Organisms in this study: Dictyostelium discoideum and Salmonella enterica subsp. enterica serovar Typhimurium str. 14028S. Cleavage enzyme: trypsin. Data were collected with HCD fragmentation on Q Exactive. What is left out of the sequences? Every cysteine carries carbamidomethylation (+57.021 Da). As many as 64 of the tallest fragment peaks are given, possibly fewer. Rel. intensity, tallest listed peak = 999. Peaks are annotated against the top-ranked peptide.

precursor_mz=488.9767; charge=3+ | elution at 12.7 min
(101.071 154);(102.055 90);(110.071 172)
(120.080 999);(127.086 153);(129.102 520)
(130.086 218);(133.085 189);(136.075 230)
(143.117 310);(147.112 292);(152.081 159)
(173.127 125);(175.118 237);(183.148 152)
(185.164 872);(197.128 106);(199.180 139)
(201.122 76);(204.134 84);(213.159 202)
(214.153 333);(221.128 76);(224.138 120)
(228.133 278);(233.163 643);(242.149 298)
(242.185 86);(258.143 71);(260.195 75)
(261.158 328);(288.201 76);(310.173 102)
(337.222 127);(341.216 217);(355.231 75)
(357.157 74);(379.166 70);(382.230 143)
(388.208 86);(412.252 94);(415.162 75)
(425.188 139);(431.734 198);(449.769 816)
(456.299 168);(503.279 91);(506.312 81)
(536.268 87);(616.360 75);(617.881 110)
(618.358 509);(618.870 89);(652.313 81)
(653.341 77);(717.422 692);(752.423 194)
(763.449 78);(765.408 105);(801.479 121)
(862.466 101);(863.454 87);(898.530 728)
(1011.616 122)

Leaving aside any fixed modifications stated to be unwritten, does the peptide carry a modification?
No, nothing to report.

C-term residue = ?
K = lysine.

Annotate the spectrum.
147.112: y1
503.279: y4
616.360: y5
801.479: y7
898.530: y8
449.769: y8++
1011.616: y9
506.312: y9++
213.159: b2
341.216: b3
129.102: y1-H2O
130.086: y1-NH3
617.881: y11-H2O++
185.164: a2
355.231: internal QII
101.071: imm(Q)
102.055: imm(E)

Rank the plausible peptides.
LVQIIPGKIEQVK
Confidence: near certain

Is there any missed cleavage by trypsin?
missed=1; after K8.

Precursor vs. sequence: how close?
The deviation from the calculated m/z of 488.9765 is +0.5 ppm.

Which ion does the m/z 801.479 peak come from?
It is y7 at m/z 801.479: the last 7 residues (GKIEQVK), charge 1+.

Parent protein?
Citrate synthase, mitochondrial (cs, Q553V1, Dictyostelium discoideum), residues 28 to 40.